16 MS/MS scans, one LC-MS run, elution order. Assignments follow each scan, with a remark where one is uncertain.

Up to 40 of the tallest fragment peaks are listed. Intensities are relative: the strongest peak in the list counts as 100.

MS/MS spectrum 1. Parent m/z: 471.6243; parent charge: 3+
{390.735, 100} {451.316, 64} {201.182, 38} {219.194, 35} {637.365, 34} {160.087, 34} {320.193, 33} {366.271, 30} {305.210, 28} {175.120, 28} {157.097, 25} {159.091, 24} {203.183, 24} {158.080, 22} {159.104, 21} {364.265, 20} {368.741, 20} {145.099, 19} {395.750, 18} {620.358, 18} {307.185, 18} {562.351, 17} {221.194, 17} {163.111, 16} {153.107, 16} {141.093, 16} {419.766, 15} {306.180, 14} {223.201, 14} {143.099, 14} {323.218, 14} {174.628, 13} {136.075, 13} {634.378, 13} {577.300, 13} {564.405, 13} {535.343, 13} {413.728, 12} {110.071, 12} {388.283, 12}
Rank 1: K(itraq8)EATDLK(itraq8)
Estimated probability: 0.60
Other candidates: (itraq8)-KEATDLK(itraq8), 0.05; something unlisted, 0.35
The fragments leave the site open.
Ions assigned for the leading candidate: 305.210 -> tag ion, 390.735 -> y(4)++, 451.316 -> y(1)+, 562.351 -> b(2)+, 564.405 -> y(2)+

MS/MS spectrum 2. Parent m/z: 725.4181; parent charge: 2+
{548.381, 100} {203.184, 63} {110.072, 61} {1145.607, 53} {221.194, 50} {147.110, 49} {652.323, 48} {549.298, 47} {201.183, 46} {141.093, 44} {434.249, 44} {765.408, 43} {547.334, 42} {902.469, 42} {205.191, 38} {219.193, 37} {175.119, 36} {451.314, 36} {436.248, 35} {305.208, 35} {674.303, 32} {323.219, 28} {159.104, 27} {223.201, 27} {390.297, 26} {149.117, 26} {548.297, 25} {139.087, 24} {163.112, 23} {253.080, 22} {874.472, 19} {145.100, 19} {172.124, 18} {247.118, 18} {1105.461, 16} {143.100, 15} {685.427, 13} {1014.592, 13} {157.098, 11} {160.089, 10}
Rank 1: (itraq8)-MSEIHPK(itraq8)
Estimated probability: 0.95
Elemental formula: C50[13C]14H108N16[15N]2O17S
Error: -3.8 ppm
Explained intensity: 30%
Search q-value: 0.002
Order not fixed by the main ion series: S2-E3
Ions assigned: 110.072 -> imm(H), 436.248 -> b(1)+, 451.314 -> y(1)+, 548.381 -> y(2)+, 652.323 -> b(3)+, 685.427 -> y(3)+, 765.408 -> b(4)+, 874.472 -> a(5)+, 902.469 -> b(5)+, 1014.592 -> y(6)+

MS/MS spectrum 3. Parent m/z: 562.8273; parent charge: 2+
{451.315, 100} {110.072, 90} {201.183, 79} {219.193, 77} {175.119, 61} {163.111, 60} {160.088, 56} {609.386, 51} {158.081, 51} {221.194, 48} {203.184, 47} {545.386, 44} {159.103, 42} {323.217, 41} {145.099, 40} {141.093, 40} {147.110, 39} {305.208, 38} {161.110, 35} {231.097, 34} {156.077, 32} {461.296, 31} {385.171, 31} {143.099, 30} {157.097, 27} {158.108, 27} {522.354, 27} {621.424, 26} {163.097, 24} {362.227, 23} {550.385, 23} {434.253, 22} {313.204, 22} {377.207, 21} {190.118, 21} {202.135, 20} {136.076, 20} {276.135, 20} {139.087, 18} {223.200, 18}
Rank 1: SDISISAK(itraq8)
Estimated probability: 0.55
Other candidates: something unlisted, 0.45
Ions assigned: 385.171 -> b(4)-H2O+, 451.315 -> y(1)+, 522.354 -> y(2)+, 609.386 -> y(3)+

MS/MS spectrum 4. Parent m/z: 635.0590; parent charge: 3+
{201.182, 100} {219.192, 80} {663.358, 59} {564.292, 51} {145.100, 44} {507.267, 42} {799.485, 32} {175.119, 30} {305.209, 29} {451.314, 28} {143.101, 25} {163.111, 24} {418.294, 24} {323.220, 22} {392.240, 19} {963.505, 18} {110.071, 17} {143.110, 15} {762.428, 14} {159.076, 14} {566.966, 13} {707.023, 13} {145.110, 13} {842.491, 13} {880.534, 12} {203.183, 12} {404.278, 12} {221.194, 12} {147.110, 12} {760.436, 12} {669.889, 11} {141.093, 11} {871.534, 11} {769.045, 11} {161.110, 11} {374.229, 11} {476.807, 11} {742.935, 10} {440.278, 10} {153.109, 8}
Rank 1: (itraq8)-ITK(itraq8)EEEIK(itraq8) selected as M+1
Estimated probability: 0.30
Other candidates: something unlisted, 0.70
Ions assigned: 418.294 -> b(1)+, 451.314 -> y(1)+, 669.889 -> b(6)++, 742.935 -> y(7)++

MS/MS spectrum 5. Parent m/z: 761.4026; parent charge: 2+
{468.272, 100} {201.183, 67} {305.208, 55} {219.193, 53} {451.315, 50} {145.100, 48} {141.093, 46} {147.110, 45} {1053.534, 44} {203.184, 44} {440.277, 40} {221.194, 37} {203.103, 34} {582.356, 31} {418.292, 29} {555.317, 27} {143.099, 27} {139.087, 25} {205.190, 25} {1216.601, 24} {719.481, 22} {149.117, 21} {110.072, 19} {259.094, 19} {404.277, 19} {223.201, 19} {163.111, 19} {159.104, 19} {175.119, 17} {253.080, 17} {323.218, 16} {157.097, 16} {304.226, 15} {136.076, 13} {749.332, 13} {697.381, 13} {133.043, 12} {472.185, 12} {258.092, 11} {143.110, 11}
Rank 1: (itraq8)-YPC(cam)VDMK(itraq8) selected as M+1
Estimated probability: 0.98
Elemental formula: C53[13C]14H109N15[15N]2O18S2
Explained intensity: 32%
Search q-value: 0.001
Order not fixed by the main ion series: P2-V4
Ions assigned: 133.043 -> imm(C(cam)), 136.076 -> imm(Y), 305.208 -> tag ion, 440.277 -> a(1)+, 451.315 -> y(1)+, 468.272 -> b(1)+, 472.185 -> int(PC(cam)VD), 582.356 -> y(2)+, 697.381 -> y(3)+, 1053.534 -> y(6)+

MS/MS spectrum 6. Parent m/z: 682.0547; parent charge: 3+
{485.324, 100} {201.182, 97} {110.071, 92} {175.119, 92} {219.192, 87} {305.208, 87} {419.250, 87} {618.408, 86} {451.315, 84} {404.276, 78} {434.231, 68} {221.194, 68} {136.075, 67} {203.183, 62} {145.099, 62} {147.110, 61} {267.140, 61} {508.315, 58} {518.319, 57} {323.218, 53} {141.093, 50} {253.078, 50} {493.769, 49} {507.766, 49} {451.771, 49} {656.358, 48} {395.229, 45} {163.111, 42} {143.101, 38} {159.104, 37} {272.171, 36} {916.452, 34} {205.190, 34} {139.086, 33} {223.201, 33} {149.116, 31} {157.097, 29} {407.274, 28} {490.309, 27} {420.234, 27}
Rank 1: (itraq8)-RAQEILIQDQEIQR
Estimated probability: 0.55
Other candidates: something unlisted, 0.45
Ions assigned: 175.119 -> y(1)+, 395.229 -> b(4)++, 451.771 -> b(5)++, 508.315 -> b(6)++, 916.452 -> y(7)+

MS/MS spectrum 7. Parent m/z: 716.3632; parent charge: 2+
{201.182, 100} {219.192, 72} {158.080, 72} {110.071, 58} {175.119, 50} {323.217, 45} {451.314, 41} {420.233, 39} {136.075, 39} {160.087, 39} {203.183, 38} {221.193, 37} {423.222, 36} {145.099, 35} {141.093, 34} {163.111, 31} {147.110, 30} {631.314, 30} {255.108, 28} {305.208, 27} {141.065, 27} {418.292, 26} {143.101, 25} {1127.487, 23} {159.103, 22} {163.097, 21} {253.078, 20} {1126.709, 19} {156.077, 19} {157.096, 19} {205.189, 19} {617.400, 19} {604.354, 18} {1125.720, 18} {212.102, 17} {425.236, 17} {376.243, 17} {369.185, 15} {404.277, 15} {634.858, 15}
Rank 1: (itraq8)-SFFDTNPSGR
Estimated probability: 0.50
Other candidates: something unlisted, 0.50
Ions assigned: 175.119 -> y(1)+, 631.314 -> y(6)+

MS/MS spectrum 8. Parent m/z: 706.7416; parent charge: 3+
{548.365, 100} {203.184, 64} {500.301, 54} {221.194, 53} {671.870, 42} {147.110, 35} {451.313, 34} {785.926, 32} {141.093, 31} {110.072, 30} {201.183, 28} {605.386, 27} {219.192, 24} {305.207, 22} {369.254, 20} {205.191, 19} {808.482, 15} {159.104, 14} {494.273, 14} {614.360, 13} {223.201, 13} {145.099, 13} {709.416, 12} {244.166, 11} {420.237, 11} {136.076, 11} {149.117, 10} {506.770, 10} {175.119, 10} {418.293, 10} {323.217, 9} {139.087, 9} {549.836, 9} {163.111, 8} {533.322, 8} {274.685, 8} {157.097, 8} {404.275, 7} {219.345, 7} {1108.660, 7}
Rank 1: (itraq8)-K(itraq8)FDVEDIDPK(itraq8)
Estimated probability: 0.99
Elemental formula: C75[13C]21H156N21[15N]3O28
Error: -5.0 ppm
Explained intensity: 39%
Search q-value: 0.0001
Order not fixed by the main ion series: F2-D3, I7-D8
Ions assigned: 274.685 -> y(2)++, 305.207 -> tag ion, 369.254 -> b(1)++, 451.313 -> y(1)+, 500.301 -> b(3)++, 548.365 -> y(2)+, 549.836 -> b(4)++, 614.360 -> b(5)++, 671.870 -> b(6)++, 785.926 -> b(8)++

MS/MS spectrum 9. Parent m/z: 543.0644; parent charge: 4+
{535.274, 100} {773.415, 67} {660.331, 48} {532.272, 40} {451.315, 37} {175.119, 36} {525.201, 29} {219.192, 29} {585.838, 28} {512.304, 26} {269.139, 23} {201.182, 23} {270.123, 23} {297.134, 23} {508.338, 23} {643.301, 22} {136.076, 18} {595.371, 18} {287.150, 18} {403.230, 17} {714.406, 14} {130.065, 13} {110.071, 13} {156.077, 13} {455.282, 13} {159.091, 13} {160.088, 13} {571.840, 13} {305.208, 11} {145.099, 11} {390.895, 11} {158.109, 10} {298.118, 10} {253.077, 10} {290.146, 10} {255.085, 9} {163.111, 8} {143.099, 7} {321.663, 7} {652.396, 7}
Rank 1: (itraq8)-GK(itraq8)N(deam)NFLSGFSGK(itraq8)
Estimated probability: 0.90
Other candidates: (itraq8)-GK(itraq8)NN(deam)FLSGFSGK(itraq8), 0.10
The fragments leave the site open.
Elemental formula: C77[13C]21H157N24[15N]3O27
Error: -3.4 ppm
Explained intensity: 18%
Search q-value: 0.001
Order not fixed by the main ion series: G1-N3, L6-G8
Ions assigned for the leading candidate: 451.315 -> y(1)+, 455.282 -> b(3)++, 508.338 -> y(2)+, 512.304 -> b(4)++, 585.838 -> b(5)++, 595.371 -> y(3)+, 714.406 -> b(8)++

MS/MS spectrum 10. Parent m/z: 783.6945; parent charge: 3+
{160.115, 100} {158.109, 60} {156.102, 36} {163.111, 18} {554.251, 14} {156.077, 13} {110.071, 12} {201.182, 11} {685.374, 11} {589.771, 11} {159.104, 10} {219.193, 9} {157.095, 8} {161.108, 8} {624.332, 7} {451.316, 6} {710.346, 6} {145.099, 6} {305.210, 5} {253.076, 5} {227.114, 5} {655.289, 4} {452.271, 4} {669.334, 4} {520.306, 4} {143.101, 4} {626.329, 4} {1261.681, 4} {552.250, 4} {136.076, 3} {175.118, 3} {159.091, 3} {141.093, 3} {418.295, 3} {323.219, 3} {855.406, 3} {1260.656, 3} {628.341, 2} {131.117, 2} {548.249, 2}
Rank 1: (itraq8)-FC(cam)GWHDAMLSEQGVAEAH
Estimated probability: 0.90
Elemental formula: C95[13C]7H149N28[15N]O31S2
Error: -0.2 ppm
Explained intensity: 18%
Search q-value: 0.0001
Order not fixed by the main ion series: F1-G3, H5-D6, L9-E16
Ions assigned: 110.071 -> imm(H), 156.077 -> y(1)+, 159.091 -> imm(W), 227.114 -> y(2)+, 305.210 -> tag ion, 554.251 -> b(6)++, 589.771 -> b(7)++, 655.289 -> b(8)++, 669.334 -> b(3)+, 855.406 -> b(4)+

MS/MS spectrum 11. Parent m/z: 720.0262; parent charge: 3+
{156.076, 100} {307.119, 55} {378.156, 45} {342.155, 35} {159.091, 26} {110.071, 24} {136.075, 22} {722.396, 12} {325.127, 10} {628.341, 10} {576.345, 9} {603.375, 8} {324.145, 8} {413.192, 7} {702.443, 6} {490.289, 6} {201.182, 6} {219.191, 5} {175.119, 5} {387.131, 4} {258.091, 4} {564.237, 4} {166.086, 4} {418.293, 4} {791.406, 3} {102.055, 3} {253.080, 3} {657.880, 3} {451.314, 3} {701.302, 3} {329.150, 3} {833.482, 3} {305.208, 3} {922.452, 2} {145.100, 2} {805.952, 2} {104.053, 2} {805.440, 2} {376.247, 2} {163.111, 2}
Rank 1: (itraq8)-IK(itraq8)GEDYEPC(cam)EYF
Estimated probability: 0.85
Other candidates: something unlisted, 0.15
Elemental formula: C84[13C]14H144N20[15N]2O30S
Error: +0.8 ppm
Explained intensity: 13%
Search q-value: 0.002
Order not fixed by the main ion series: K2-D5, P8-E10
Ions assigned: 102.055 -> imm(E), 136.075 -> imm(Y), 166.086 -> y(1)+, 329.150 -> y(2)+, 418.293 -> b(1)+, 576.345 -> b(5)++, 657.880 -> b(6)++, 722.396 -> b(7)++

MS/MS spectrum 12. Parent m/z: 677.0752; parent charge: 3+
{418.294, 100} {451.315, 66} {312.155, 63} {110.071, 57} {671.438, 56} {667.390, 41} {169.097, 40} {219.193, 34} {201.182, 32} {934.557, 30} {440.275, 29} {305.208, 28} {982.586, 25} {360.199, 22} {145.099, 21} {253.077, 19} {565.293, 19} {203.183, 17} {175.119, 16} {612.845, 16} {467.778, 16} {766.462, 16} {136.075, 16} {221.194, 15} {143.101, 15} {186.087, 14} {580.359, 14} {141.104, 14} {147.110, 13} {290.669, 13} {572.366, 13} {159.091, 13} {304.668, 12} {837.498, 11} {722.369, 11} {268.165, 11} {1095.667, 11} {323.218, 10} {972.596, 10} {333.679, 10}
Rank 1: (itraq8)-LPGVPVDLPAVSEK(itraq8)
Estimated probability: 0.99
Elemental formula: C79[13C]14H157N21[15N]2O26
Error: -2.1 ppm
Explained intensity: 54%
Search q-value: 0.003
Order not fixed by the main ion series: P2-G3, P5-D7
Ions assigned: 169.097 -> int(PA), 268.165 -> int(PAV), 312.155 -> int(PVD), 418.294 -> b(1)+, 451.315 -> y(1)+, 467.778 -> y(6)++, 565.293 -> int(PGVPVD), 572.366 -> b(3)+, 580.359 -> y(2)+, 667.390 -> y(3)+, 671.438 -> b(4)+, 766.462 -> y(4)+, 837.498 -> y(5)+, 934.557 -> y(6)+, 982.586 -> b(7)+, 1095.667 -> b(8)+

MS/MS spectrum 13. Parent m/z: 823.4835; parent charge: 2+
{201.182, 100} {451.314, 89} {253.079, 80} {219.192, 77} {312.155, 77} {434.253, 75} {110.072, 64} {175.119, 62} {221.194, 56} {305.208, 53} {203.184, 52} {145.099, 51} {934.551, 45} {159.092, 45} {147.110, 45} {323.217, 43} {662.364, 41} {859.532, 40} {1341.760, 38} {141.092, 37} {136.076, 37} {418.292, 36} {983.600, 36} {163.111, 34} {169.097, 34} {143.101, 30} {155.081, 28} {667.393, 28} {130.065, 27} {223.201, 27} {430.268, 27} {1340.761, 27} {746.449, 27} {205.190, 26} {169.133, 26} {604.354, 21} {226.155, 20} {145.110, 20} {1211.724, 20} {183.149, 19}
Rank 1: (itraq8)-EIDIQLGNLAVR selected as M+1
Estimated probability: 0.55
Other candidates: (itraq8)-ELDAGVGAIVGALR selected as M+1, 0.05; something unlisted, 0.40
The evidence is split between these peptides.
Ions assigned for the leading candidate: 175.119 -> y(1)+, 434.253 -> b(1)+, 662.364 -> b(3)+, 983.600 -> y(9)+, 1211.724 -> y(11)+

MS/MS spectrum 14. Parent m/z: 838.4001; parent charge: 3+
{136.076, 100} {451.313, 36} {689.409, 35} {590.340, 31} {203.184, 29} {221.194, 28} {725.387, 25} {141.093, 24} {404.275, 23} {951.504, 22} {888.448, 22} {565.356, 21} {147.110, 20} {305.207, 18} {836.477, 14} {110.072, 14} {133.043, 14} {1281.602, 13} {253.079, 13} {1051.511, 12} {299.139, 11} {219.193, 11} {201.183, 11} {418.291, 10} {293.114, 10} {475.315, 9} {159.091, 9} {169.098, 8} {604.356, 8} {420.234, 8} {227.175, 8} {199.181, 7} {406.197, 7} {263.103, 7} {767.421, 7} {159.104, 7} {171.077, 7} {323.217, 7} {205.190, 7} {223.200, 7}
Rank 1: (itraq8)-VADVFDC(cam)TSYYYC(cam)NK(itraq8)
Estimated probability: 0.99
Elemental formula: C98[13C]14H165N25[15N]2O34S2
Error: -3.2 ppm
Explained intensity: 57%
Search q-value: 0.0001
Order not fixed by the main ion series: C7-Y10
Ions assigned: 133.043 -> imm(C(cam)), 136.076 -> imm(Y), 263.103 -> int(FD), 404.275 -> b(1)+, 451.313 -> y(1)+, 475.315 -> b(2)+, 565.356 -> y(2)+, 590.340 -> b(3)+, 689.409 -> b(4)+, 725.387 -> y(3)+, 836.477 -> b(5)+, 888.448 -> y(4)+, 951.504 -> b(6)+, 1051.511 -> y(5)+, 1281.602 -> b(9)-H2O+

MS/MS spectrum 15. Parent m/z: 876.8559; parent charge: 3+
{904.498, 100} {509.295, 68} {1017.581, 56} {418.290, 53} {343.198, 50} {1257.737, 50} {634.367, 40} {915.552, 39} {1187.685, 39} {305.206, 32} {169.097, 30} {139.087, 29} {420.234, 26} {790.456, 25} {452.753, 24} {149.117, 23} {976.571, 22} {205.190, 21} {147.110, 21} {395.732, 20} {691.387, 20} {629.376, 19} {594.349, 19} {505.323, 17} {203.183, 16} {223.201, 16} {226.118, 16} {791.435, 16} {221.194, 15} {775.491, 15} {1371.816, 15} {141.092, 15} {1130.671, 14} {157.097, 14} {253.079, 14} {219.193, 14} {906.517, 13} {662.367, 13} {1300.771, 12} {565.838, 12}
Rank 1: (itraq8)-TVEGVNIIGLAPAISNK(itraq8)PGAV
Estimated probability: 0.99
Elemental formula: C104[13C]14H202N30[15N]2O34
Error: -0.5 ppm
Explained intensity: 55%
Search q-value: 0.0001
Order not fixed by the main ion series: T1-V2, P12-I14, S15-N16, P18-V21
Ions assigned: 157.097 -> int(GV), 169.097 -> int(AP), 226.118 -> int(PGA), 343.198 -> y(4)+, 505.323 -> b(2)+, 629.376 -> y(10)++, 634.367 -> b(3)+, 691.387 -> b(4)+, 775.491 -> y(5)+, 790.456 -> b(5)+, 904.498 -> b(6)+, 915.552 -> int(PAISNK(itraq8)), 976.571 -> y(7)+, 1017.581 -> b(7)+, 1130.671 -> b(8)+, 1187.685 -> b(9)+, 1257.737 -> y(10)+, 1300.771 -> b(10)+, 1371.816 -> b(11)+

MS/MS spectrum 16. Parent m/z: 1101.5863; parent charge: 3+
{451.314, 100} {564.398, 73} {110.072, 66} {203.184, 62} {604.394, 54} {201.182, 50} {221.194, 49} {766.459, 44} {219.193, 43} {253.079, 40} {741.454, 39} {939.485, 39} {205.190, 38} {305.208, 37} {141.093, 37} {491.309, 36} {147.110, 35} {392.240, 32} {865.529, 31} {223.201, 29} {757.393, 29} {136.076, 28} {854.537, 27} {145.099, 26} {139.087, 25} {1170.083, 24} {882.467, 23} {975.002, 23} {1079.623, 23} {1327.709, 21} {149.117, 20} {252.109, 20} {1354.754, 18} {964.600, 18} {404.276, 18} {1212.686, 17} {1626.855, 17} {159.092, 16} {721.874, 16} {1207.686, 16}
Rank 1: (itraq8)-SVLHLTQEN(deam)DALHNAFQDVVSDIK(itraq8)
Estimated probability: 0.95
Elemental formula: C131[13C]14H232N38[15N]2O47
Error: -1.0 ppm
Explained intensity: 59%
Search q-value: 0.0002
Order not fixed by the main ion series: T6-E8, S21-D22
Ions assigned: 110.072 -> imm(H), 252.109 -> int(HN), 392.240 -> b(1)+, 451.314 -> y(1)+, 491.309 -> b(2)+, 564.398 -> y(2)+, 604.394 -> b(3)+, 721.874 -> b(10)++, 741.454 -> b(4)+, 757.393 -> b(11)++, 766.459 -> y(4)+, 854.537 -> b(5)+, 865.529 -> y(5)+, 882.467 -> b(13)++, 939.485 -> b(14)++, 964.600 -> y(6)+, 975.002 -> b(15)++, 1079.623 -> y(7)+, 1170.083 -> b(18)++, 1207.686 -> y(8)+, 1212.686 -> b(8)+, 1327.709 -> b(9)+, 1354.754 -> y(9)+, 1626.855 -> b(12)+

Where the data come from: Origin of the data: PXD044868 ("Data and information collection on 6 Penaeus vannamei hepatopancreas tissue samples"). The sample was sourced from Penaeus vannamei. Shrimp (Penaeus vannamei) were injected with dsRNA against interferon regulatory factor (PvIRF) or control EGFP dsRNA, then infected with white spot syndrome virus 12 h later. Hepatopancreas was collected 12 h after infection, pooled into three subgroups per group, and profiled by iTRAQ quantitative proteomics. Sample details: material: hepatopancreas; treatment: white spot syndrome virus infection; time: 12 h post infection. Proteins were cut into peptides with trypsin. MS used: Q Exactive HF.